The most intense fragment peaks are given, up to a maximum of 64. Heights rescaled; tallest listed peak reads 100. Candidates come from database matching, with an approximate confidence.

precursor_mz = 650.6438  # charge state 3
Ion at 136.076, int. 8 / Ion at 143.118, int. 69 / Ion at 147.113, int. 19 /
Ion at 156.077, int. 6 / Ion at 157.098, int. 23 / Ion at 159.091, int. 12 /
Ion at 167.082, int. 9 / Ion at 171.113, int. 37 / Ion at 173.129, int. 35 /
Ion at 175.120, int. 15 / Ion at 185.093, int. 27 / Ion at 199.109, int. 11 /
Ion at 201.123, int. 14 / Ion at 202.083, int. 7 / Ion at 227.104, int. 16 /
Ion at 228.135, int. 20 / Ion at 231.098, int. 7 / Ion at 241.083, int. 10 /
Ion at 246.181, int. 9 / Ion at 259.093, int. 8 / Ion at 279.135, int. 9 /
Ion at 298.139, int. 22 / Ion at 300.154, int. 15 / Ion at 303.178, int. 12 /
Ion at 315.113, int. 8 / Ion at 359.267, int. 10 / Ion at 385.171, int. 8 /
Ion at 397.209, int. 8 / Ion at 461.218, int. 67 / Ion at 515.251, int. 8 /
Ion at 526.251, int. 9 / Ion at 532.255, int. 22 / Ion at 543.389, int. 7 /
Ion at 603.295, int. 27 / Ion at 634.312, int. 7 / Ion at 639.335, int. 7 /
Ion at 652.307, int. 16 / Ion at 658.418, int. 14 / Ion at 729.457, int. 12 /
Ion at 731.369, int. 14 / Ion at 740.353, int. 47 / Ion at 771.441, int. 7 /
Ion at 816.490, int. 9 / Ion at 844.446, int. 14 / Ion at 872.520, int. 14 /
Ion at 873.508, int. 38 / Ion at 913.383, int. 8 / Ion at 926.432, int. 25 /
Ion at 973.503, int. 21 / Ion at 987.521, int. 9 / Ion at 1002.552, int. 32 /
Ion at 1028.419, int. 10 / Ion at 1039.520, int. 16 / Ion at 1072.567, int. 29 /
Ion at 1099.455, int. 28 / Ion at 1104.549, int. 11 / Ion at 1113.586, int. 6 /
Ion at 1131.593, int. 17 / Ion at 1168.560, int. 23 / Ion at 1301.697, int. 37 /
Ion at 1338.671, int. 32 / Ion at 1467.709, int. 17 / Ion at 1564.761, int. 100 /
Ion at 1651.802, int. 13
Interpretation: GGSPSPEAVELWHAAPGC[Carbamidomethyl]K (0.99)
Modifications: carbamidomethylation on C18
Precursor error: -0.3 ppm
Explained intensity: 42%
Observed mass: 1948.910 Da
Order not fixed by the main ion series: G1-S3, P16-C18
Explained peaks:
147.113  y1
159.091  immonium W
202.083  b3
298.139  int. PEA
300.154  int. EAV
315.113  int. PGC[Carbamidomethyl]
385.171  int. SPEA
397.209  int. PEAV
461.218  y4
526.251  int. PEAVE
532.255  y5
603.295  y6
634.312  y11 2+
639.335  int. PEAVEL
740.353  y7
926.432  y8
1039.520  y9
1168.560  y10
1338.671  y12
1467.709  y13
1564.761  y14
1651.802  y15

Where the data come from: Sample organism: Streptomyces rimosus subsp. rimosus. Protease for the digest: trypsin. The instrument was Q Exactive HF. Fragment peaks have been charge-reduced to 1+ wherever their charge could be determined.